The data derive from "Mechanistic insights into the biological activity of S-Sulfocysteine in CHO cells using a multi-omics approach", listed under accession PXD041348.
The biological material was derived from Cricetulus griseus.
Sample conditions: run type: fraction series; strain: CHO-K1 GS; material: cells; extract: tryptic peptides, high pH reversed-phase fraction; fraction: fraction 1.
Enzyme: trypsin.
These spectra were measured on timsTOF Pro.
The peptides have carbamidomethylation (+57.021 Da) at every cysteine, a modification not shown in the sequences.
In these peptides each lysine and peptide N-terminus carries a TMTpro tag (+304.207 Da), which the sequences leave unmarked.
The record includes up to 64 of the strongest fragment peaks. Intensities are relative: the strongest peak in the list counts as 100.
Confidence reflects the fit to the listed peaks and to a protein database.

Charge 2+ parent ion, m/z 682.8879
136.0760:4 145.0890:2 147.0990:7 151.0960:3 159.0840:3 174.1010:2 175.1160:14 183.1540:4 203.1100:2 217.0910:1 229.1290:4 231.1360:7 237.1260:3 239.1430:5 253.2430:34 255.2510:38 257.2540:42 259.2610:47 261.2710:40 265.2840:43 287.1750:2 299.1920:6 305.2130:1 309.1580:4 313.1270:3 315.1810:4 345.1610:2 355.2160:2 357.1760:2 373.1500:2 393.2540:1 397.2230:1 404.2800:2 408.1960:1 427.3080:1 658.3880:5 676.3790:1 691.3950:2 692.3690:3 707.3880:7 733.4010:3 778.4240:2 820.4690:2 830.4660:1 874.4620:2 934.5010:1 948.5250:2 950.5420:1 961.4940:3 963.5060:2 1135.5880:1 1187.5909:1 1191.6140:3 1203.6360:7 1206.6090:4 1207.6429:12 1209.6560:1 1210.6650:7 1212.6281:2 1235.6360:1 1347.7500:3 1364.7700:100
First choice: VSSELQIER, probability 80% or something else, probability 20%
Precursor neutral mass: 1363.761 Da
Peak annotations:
* 175.1160 = y1
* 305.2130 = whole tag
* 404.2800 = b1
* 658.3880 = y5
* 707.3880 = b4
* 820.4690 = b5
* 874.4620 = y7
* 948.5250 = b6
* 961.4940 = y8
* 1364.7700 = precursor